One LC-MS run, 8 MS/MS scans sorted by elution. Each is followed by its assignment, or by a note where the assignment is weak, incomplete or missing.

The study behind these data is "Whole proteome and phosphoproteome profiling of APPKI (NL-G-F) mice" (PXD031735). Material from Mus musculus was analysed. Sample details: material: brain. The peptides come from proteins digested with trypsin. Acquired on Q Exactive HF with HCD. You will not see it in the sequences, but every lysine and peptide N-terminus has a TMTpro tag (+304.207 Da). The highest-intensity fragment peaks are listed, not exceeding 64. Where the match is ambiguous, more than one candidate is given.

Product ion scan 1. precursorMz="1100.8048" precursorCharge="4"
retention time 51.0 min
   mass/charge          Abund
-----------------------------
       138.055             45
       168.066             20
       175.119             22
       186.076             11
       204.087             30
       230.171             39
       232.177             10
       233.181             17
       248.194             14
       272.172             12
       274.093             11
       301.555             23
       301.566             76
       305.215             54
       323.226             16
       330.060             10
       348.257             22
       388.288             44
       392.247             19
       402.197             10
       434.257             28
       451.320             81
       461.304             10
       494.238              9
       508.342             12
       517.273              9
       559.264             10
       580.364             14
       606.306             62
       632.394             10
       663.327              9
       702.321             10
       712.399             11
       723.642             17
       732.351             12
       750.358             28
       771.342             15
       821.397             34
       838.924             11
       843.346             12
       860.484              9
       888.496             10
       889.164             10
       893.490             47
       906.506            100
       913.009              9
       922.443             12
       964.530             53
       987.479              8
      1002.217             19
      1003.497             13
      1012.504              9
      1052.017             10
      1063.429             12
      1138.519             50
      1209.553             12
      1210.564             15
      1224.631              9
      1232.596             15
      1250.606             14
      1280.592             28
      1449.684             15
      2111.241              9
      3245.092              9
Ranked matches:
1. EGDGSATTDAAPATS[+79.9663]PKAEEPSKAGDAPSEEK isolated at M+2 [0.60]
2. EGDGSATTDAAPATSPKAEEPS[+79.9663]KAGDAPSEEK isolated at M+2 [0.20]
3. EGDGSATTDAAPAT[+79.9663]SPKAEEPSKAGDAPSEEK isolated at M+2 [0.10]
The site of the modification is ambiguous.
Assignments, assuming the first:
ion	m/z
y1	451.32
y2	580.36
y5	893.49
y6	964.53
b1	434.26
b3	606.31
b4	663.33
b5	750.36
b6	821.40
b7	922.44
b9	1138.52
b10	1209.55
b11	1280.59
b5-18	732.35
int. PSKAGD	860.48
tag ion	305.22
b10 isotope	1210.56

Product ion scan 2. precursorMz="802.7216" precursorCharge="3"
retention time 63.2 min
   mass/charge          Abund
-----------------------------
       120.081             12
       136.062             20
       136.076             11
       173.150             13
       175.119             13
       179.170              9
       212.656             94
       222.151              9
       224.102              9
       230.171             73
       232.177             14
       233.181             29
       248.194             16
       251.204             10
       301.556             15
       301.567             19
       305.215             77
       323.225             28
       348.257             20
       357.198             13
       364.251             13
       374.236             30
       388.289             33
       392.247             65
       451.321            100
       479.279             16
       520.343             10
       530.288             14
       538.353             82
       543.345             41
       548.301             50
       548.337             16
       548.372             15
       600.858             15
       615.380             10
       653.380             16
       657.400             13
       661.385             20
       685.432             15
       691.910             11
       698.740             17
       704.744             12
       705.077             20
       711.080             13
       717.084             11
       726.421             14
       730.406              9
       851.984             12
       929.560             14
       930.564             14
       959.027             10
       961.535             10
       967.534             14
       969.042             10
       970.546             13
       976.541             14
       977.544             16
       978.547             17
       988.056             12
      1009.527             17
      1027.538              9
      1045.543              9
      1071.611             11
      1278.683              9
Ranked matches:
1. SSS[+79.9663]IS[+79.9663]S[+79.9663]IDKDSK [0.98]
Assignments:
ion	m/z
y1	451.32
y2	538.35
y3	653.38
y4(2+)	543.35
y5(2+)	600.86
y6(2+)	657.40
b1	392.25
b2	479.28
y2-18	520.34
y7-98(2+)	691.91
b3-98	548.30
b4-98	661.39
a1	364.25
tag ion	305.22

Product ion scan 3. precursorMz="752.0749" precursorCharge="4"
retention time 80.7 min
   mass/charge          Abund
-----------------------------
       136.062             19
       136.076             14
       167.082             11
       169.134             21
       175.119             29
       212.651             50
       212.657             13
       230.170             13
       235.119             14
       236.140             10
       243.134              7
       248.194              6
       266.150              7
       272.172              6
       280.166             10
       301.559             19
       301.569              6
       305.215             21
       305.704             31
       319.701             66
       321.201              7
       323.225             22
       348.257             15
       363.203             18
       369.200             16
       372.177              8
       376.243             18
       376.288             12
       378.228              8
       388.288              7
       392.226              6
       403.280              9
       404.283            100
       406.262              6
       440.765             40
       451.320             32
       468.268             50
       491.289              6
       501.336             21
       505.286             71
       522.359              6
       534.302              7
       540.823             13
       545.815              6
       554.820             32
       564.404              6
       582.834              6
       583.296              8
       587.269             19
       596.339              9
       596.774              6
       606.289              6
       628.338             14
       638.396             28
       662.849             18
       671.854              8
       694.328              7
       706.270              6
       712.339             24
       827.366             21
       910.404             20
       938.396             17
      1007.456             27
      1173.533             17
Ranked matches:
1. VPHLEEVM[+15.9949]S[+79.9663]PVTT[+79.9663]PT[+79.9663]DEDVGHR [0.50]
2. VPHLEEVM[+15.9949]SPVT[+79.9663]T[+79.9663]PT[+79.9663]DEDVGHR [0.25]
3. VPHLEEVM[+15.9949]S[+79.9663]PVT[+79.9663]TPT[+79.9663]DEDVGHR [0.20]
The site of the modification is ambiguous.
Assignments, assuming the first:
ion	m/z
y1	175.12
y3	369.20
y4	468.27
y5	583.30
y6	712.34
y7	827.37
b1	404.28
b2	501.34
b3	638.40
b3(2+)	319.70
b4(2+)	376.24
b5(2+)	440.77
b6(2+)	505.29
b7(2+)	554.82
b8(2+)	628.34
y6-18	694.33
y8-98	910.40
y9-98	1007.46
b7-18(2+)	545.82
b9-98(2+)	662.85
a1	376.29
int. PH	235.12
int. LE	243.13
int. LEE	372.18
int. PHLEE	606.29
tag ion	305.22

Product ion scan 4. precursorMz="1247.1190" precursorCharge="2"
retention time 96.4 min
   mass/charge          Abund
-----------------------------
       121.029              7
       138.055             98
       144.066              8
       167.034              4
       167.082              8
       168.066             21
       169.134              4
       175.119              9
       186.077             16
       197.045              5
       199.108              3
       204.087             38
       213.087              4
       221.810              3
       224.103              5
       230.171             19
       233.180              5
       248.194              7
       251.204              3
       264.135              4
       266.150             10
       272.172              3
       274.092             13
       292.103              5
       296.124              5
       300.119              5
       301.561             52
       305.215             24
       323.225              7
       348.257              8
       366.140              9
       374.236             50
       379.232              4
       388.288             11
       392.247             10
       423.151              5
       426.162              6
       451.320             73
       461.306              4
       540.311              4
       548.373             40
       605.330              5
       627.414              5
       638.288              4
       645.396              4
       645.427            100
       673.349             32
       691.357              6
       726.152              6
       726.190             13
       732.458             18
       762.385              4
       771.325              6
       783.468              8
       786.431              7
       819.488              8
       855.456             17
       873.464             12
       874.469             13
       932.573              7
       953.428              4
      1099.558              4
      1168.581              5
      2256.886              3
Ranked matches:
1. S[+79.9663]PSDLSPES[+79.9663]PVLSSPPK isolated at M+1 [0.80]
2. SPS[+79.9663]DLSPES[+79.9663]PVLSSPPK isolated at M+1 [0.15]
The site of the modification is ambiguous.
Assignments, assuming the first:
ion	m/z
y1	451.32
y2	548.37
y3	645.43
y4	732.46
y5	819.49
y6	932.57
b4	771.33
y3-18	627.41
b3-18	638.29
b4-98	673.35
b5-98	786.43
b6-98	873.46
b6-18	953.43
b8-98	1099.56
int. PSD	300.12
tag ion	305.22
b6-98 isotope	874.47

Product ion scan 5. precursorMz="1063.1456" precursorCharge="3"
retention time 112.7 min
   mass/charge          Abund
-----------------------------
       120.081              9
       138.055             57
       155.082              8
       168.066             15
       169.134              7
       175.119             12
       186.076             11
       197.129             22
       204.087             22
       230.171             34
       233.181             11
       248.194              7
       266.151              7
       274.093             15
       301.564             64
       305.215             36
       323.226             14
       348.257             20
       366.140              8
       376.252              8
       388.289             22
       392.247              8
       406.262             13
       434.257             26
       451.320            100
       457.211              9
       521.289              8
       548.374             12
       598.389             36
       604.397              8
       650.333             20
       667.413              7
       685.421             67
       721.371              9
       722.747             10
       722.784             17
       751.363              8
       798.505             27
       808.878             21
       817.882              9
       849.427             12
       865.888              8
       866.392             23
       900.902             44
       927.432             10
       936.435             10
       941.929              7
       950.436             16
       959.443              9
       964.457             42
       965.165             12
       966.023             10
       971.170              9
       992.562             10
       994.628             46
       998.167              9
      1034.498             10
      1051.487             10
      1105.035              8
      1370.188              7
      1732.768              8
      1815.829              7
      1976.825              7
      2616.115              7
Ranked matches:
1. ESEAQDSVS[+79.9663]RGS[+79.9663]DDS[+79.9663]VPVISFK [0.60]
Assignments:
ion	m/z
y1	451.32
y2	598.39
y3	685.42
y4	798.51
y6	994.63
b1	434.26
b2	521.29
b3	650.33
b4	721.37
b5	849.43
b6	964.46
b7	1051.49
y3-18	667.41
y13-17(2+)	927.43
a1	406.26
immonium F	120.08
tag ion	305.22

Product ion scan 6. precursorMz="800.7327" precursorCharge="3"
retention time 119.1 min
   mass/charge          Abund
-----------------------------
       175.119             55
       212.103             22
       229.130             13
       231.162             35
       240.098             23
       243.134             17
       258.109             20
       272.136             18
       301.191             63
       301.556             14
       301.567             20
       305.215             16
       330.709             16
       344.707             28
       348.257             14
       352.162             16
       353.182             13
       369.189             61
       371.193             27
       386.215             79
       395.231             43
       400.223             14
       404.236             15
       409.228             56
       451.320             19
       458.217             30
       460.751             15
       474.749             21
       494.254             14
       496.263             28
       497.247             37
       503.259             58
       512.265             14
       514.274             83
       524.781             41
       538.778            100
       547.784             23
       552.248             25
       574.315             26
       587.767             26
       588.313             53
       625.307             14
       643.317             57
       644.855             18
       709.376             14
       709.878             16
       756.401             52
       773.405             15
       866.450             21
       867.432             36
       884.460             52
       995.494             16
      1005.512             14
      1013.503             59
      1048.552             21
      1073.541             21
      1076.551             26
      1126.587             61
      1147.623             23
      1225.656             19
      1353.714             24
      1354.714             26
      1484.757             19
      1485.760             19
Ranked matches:
1. RAS[+79.9663]SEMGAVLEQLEQPNR isolated at M+1 [0.90]
2. RASS[+79.9663]EMGAVLEQLEQPNR isolated at M+1 [0.05]
The site of the modification is ambiguous.
Assignments, assuming the first:
ion	m/z
y1	175.12
y3	386.22
y4	514.27
y5	643.32
y6	756.40
y7	884.46
y8	1013.50
y9	1126.59
y10	1225.66
y12	1353.71
y13	1484.76
b1(2+)	231.16
b5(2+)	458.22
b7(2+)	552.25
b8(2+)	587.77
y2-17	272.14
y3-17	369.19
y4-18	496.26
y4-17	497.25
y5-18	625.31
y7-18	866.45
y7-17	867.43
y8-18	995.49
b3-98(2+)	301.19
b4-98(2+)	344.71
b5-98(2+)	409.23
b6-98(2+)	474.75
b7-98	1005.51
b7-98(2+)	503.26
b8-98	1076.55
b8-98(2+)	538.78
b9-98(2+)	588.31
b10-98(2+)	644.86
b11-98(2+)	709.38
b12-98(2+)	773.41
int. PN	212.10
int. EQ-18	240.10
int. LE	243.13
int. EQ	258.11
int. LEQ-18	353.18
int. LEQ	371.19
tag ion	305.22
b11-98(2+) isotope	709.88
y12 isotope	1354.71
y13 isotope	1485.76

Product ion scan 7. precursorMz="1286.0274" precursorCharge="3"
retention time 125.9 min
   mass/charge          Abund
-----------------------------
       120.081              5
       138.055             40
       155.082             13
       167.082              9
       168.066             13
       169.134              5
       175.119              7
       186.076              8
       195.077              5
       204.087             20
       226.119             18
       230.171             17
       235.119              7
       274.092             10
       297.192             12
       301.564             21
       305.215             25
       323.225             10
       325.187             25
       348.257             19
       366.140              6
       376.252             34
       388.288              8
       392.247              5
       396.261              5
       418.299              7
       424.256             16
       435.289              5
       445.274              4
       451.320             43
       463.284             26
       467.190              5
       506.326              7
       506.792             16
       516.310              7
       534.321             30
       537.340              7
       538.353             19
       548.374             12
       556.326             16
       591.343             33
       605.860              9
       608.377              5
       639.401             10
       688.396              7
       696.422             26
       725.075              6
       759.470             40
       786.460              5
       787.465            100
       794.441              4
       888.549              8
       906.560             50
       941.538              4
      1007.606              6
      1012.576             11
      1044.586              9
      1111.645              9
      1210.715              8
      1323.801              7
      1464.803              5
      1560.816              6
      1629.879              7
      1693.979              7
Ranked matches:
1. ASAGPVPGAVVIAEGLHPSLPS[+79.9663]PTGNSTPLGTSK isolated at M+1 [0.40]
2. ASAGPVPGAVVIAEGLHPSLPSPTGNS[+79.9663]TPLGTSK isolated at M+1 [0.30]
3. ASAGPVPGAVVIAEGLHPSLPSPT[+79.9663]GNSTPLGTSK isolated at M+1 [0.15]
4. ASAGPVPGAVVIAEGLHPS[+79.9663]LPSPTGNSTPLGTSK isolated at M+1 [0.10]
The site of the modification is ambiguous.
Assignments, assuming the first:
ion	m/z
y1	451.32
y2	538.35
y3	639.40
y4	696.42
y6	906.56
y7	1007.61
b1	376.25
b2	463.28
b3	534.32
b4	591.34
b5	688.40
b6	787.47
b8	941.54
b9	1012.58
b10	1111.65
b11	1210.72
b12	1323.80
b16	1693.98
y6-18	888.55
y14-98	1629.88
b2-18	445.27
b3-18	516.31
a1	348.26
a2	435.29
a3	506.33
a6	759.47
int. GP	155.08
int. AGP	226.12
int. HP	235.12
int. AGPV	325.19
int. PGAVV	424.26
int. PGAVVI	537.34
tag ion	305.22

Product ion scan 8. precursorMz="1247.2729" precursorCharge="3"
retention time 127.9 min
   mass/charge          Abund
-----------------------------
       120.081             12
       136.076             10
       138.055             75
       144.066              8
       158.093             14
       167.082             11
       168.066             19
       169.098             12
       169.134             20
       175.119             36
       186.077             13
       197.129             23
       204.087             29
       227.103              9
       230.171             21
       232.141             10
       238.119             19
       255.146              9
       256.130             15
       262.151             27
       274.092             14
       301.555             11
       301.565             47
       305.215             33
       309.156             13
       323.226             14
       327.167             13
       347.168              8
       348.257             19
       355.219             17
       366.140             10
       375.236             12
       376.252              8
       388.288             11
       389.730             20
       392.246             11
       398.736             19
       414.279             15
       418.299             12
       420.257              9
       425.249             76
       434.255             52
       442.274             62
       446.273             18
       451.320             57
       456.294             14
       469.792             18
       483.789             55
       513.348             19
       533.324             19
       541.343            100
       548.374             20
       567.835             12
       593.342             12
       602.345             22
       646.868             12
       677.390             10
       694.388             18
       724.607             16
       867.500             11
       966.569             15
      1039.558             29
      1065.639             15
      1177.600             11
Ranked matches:
1. HVPASAVVS[+79.9663]SAMNSAPVLGTSPSS[+79.9663]PTFTFALSR isolated at M+2 [0.35]
2. HVPASAVVS[+79.9663]SAMNSAPVLGTS[+79.9663]PSSPTFTFALSR isolated at M+2 [0.20]
3. HVPASAVVS[+79.9663]SAMNS[+79.9663]APVLGTSPSSPTFTFALSR isolated at M+2 [0.10]
4. HVPASAVVS[+79.9663]SAMNSAPVLGTSPS[+79.9663]SPTFTFALSR isolated at M+2 [0.10]
The site of the modification is ambiguous.
Assignments, assuming the first:
ion	m/z
y1	175.12
y2	262.15
y3	375.24
y4	446.27
y5	593.34
y6	694.39
y9	1039.56
b1	442.27
b2	541.34
b4(2+)	355.22
b5(2+)	398.74
b6	867.50
b6(2+)	434.26
b7	966.57
b7(2+)	483.79
b8	1065.64
b8(2+)	533.32
y1-17	158.09
b5-18(2+)	389.73
b6-18(2+)	425.25
b9-98(2+)	567.84
b11-98(2+)	646.87
a1	414.28
a2	513.35
int. PA	169.10
int. VP-28	169.13
int. VP	197.13
int. PAS-18	238.12
int. PAS	256.13
int. PASA	327.17
int. VVS[+79.9663]	366.14
immonium F	120.08
tag ion	305.22